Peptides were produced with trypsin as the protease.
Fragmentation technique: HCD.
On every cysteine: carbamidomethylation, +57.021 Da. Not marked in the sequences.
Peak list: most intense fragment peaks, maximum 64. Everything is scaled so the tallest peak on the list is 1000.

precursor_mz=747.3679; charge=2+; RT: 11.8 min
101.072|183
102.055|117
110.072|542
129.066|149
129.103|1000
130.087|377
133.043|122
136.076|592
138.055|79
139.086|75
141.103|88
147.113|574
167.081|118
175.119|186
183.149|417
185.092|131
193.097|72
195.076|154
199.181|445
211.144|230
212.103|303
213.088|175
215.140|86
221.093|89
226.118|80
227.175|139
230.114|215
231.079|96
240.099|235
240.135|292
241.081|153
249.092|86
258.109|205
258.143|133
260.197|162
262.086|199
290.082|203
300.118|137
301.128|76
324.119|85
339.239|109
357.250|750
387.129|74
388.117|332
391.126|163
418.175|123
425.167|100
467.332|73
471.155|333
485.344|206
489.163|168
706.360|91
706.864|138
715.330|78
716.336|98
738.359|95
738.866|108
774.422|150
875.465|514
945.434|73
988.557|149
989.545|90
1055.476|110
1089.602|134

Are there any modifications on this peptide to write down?
Yes: oxidation on M3.

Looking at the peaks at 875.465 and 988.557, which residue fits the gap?
The gap equals 113.092 and corresponds to leucine or isoleucine (L/I), which has a residue mass of 113.084.

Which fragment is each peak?
* 101.07 = a1
* 102.06 = Imm-E
* 129.10 = y1-H2O
* 130.09 = y1-NH3
* 133.04 = Imm-C(cam)
* 147.11 = y1
* 230.11 = a2
* 240.10 = b2-H2O
* 241.08 = b2-NH3
* 258.11 = b2
* 260.20 = y2
* 339.24 = y3-H2O
* 357.25 = y3
* 387.13 = b3-H2O
* 388.12 = b3-NH3
* 391.13 = TCE internal
* 418.18 = CEK internal
* 467.33 = y4-H2O
* 485.34 = y4
* 489.16 = b4-NH3
* 738.36 = precursor-H2O^2+
* 738.87 = precursor-NH3^2+
* 774.42 = y6
* 875.47 = y7
* 988.56 = y8
* 1089.60 = y9

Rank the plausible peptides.
QEM[+15.9949]TLTCEKPIK, probability 0.99

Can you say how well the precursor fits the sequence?
Taking 747.3706 as the calculated m/z, the error equals -3.5 ppm.

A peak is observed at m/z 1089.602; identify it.
Ion y9 is the peak at m/z 1089.602: the last 9 residues (TLTCEKPIK), charge 1+.